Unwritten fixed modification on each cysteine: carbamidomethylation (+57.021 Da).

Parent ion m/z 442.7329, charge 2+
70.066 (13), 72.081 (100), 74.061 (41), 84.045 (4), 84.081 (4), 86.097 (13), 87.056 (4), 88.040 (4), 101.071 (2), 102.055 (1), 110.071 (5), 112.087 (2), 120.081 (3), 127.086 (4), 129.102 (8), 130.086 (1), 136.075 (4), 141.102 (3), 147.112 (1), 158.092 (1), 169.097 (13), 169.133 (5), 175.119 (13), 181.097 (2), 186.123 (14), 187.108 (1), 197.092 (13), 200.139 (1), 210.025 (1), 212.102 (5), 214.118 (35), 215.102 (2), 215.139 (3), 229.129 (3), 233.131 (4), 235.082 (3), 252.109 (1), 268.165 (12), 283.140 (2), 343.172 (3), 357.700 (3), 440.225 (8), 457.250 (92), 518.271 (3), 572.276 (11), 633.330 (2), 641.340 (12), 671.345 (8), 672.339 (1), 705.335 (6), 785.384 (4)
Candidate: VNVDPNAR
Reliability: 0.99
Chemical formula: C36H61N13O13
Theoretical neutral mass: 883.4512 Da
Precursor error: +0.1 ppm
Share of listed intensity explained: 67%
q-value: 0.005
Protein: Protein NDRG2 (ndrg2, Q5PR98)
Position in protein: 169-176
Observed mass: 883.451 Da
Specificity: one end was not made by the enzyme
Order taken from the database: P5-A7
Peak annotations: P immonium at 70.066, V immonium at 72.081, N immonium at 87.056, D immonium at 88.040, R-17 immonium at 112.087, y(1)-17 at 158.092, y(1) at 175.119, a(2) at 186.123, int. VD-28 at 187.108, b(2)-17 at 197.092, int. PN at 212.102, b(2) at 214.118, int. VD at 215.102, y(4)^2+ at 229.129, int. PNA at 283.140, y(3)-17 at 343.172, y(4)-17 at 440.225, y(4) at 457.250, y(5) at 572.276, y(6) at 671.345, y(7) at 785.384

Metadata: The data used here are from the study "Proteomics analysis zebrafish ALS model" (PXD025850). Taxonomy: Danio rerio. Sample conditions: material: whole larvae; time: 6 days post fertilization. The peptides result from digestion with trypsin. The instrument in this experiment was Q Exactive.